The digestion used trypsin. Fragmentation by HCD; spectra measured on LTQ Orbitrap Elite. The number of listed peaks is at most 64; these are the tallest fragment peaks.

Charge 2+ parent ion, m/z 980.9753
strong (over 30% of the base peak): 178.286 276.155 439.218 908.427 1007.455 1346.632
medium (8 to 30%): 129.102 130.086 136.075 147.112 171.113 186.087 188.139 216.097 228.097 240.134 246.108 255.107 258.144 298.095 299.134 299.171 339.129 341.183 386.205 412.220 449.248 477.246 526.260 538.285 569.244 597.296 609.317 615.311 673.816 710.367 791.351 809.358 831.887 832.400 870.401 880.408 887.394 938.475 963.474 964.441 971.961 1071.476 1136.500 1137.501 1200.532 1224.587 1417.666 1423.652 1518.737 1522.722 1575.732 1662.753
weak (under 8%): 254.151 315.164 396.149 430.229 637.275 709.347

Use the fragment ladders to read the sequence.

The precursor at m/z 980.9753 with charge 2+ has a neutral mass of 1959.936 Da.

y-ion series, C-terminus onward, starting at 19.018 (water plus a proton):
y1 147.112: +128.094 = K
y2 276.155: +129.043 = E
y3 439.218: +163.063 = Y
y4 538.285: +99.067 = V
y5 609.317: +71.032 = A
y6 710.367: +101.050 = T
y7 870.401: +160.034 = C(+57.02)
y8 1007.455: +137.054 = H
y9 1136.500: +129.045 = E
y11 1346.632: +210.132 = a gap that fits L/I + P (order open)
y12 1417.666: +71.034 = A
y14 1575.732: +158.066 = a gap that fits A + S, or G + T (order open)
y15 1662.753: +87.021 = S
Final y -> MH+: 298.19 = an open gap

b-ion ladder, read starting at the N-terminus, from a single proton (1.007):
b2 171.113: +170.106 = a gap that fits A + V, or G + L/I (order open)
b3 299.171: +128.058 = Q
b4 386.205: +87.034 = S
b 615.311: +229.106 = a gap that fits Q + T (order open)
b 1423.652: +808.341 = an open gap
b 1522.722: +99.070 = V
Gap between the last b ion and the whole peptide (MH+, less water): 420.21 = an open gap

Reading, N- to C-terminus: (170.106 Da)QS(158.066 Da)A(210.132 Da)EHC[Carbamidomethyl]TAVYEK (unresolved stretches are given as masses).

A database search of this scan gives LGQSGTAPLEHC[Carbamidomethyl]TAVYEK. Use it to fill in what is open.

Gap 170.106 -> LG (170.106)
Gap 158.066 -> GT (158.069)
Gap 210.132 -> PL (210.137)
Total: 1959.936 Da calculated, 1959.936 Da from the precursor.

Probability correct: 0.99
Annotated peaks:
ion	m/z
y1	147.112
y2	276.155
y3	439.218
y4	538.285
y5	609.317
y6	710.367
y7	870.401
y8	1007.455
y9	1136.500
y11	1346.632
y11(2+)	673.816
y12	1417.666
y12(2+)	709.347
y13	1518.737
y14	1575.732
y15	1662.753
y15(2+)	831.887
b2	171.113
b3	299.171
b4	386.205
b7	615.311
b14	1423.652
b15	1522.722
y1-H2O	129.102
y1-NH3	130.086
y2-H2O	258.144
y16-NH3(2+)	887.394
b6-H2O	526.260
b7-H2O	597.296
prec-H2O(2+)	971.961
GQ internal	186.087
QS internal	216.097
SGT-H2O internal	228.097
SGT internal	246.108
HC[Carbamidomethyl] internal	298.095
PLEH internal	477.246
PLEHC[Carbamidomethyl] internal	637.275
imm. Y	136.075
y9 13C	1137.501